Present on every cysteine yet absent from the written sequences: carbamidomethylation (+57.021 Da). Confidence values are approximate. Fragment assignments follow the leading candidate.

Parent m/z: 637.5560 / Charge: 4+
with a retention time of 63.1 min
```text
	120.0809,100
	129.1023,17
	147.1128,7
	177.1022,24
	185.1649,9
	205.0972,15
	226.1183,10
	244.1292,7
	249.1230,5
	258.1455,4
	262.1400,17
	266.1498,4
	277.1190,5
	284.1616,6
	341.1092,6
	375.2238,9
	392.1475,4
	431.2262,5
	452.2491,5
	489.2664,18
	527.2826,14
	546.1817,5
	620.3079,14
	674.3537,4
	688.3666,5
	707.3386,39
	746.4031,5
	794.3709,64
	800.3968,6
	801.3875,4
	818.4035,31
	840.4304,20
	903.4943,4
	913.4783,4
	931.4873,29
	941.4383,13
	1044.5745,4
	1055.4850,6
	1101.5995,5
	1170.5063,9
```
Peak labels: 147.1128 y1 +K, 262.1400 y2 +D, 375.2238 y3 +L, 489.2664 y4 +N, 620.3079 y5 +M, 707.3386 y6 +S, 794.3709 y7 +S, 941.4383 y8 +F, 1055.4850 y9 +N, 1170.5063 y10 +D, 244.1292 b2 +DK, 527.2826 b5 +PSV, 674.3537 b6 +F, 818.4035 b8 +SG, 931.4873 b9 +L, 1044.5745 b10 +L, 1101.5995 b11 +G, 129.1023 y1-H2O, 226.1183 b2-H2O, 800.3968 b8-H2O, 913.4783 b9-H2O, 903.4943 a9, 177.1022 internal GF-CO, 205.0972 internal GF, 249.1230 internal FE-CO, 258.1455 internal SGL, 266.1498 internal PSV-H2O, 277.1190 internal FE, 284.1616 internal PSV, 392.1475 internal FED, 431.2262 internal PSVF, 120.0809 Imm-F
Rank 1: DKPSVFSGLLGFEDNFSSMNLDK 0.99
Mass error: -2.0 ppm
Intensity explained: 90%
Bonds covered: 17 of 22
Source protein: Inositol polyphosphate 5-phosphatase OCRL (OCRL, Q01968)
Species: Homo sapiens
Precursor neutral mass: 2546.195 Da

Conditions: Sample from Homo sapiens. Protease: trypsin. Note that fragmentation was by HCD.